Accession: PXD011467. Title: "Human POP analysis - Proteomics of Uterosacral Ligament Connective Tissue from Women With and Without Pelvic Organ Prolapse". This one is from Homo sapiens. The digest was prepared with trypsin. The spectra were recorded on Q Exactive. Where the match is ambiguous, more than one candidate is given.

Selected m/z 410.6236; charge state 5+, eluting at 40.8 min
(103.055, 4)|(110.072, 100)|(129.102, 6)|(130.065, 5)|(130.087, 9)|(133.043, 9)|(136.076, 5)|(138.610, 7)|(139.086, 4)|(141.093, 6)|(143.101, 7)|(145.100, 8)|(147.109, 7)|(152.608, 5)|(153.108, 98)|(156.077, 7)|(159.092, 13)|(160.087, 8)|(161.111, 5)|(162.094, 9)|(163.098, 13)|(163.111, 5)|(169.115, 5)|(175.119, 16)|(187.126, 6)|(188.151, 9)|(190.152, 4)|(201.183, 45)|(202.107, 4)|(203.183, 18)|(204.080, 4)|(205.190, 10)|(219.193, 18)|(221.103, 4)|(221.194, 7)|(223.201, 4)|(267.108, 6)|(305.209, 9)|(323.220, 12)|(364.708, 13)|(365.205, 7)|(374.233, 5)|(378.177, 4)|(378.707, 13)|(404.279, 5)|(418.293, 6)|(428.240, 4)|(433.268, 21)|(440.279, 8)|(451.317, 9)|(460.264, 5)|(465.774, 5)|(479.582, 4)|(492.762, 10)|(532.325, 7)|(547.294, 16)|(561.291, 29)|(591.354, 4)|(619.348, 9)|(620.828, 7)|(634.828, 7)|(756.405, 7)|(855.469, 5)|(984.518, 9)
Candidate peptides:
  (itraq8)-QWHVEHFVC(cam)AK(itraq8): 0.99
Modifications: an iTRAQ 8-plex tag on the N-terminus, carbamidomethylation on C9 and an iTRAQ 8-plex tag on K11
Theoretical neutral mass: 2048.0876 Da
Bonds covered: 8 of 10
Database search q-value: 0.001
Order taken from the database: V8-A10
Fragment annotation:
- 110.07: immonium H
- 133.04: immonium C(cam)
- 159.09: immonium W
- 305.21: intact tag
- 378.71: b3++
- 428.24: b4++
- 433.27: b1+
- 451.32: y1+
- 492.76: b5++
- 561.29: b6++
- 591.35: a2+
- 619.35: b2+
- 634.83: b7++
- 756.41: b3+
- 855.47: b4+
- 984.52: b5+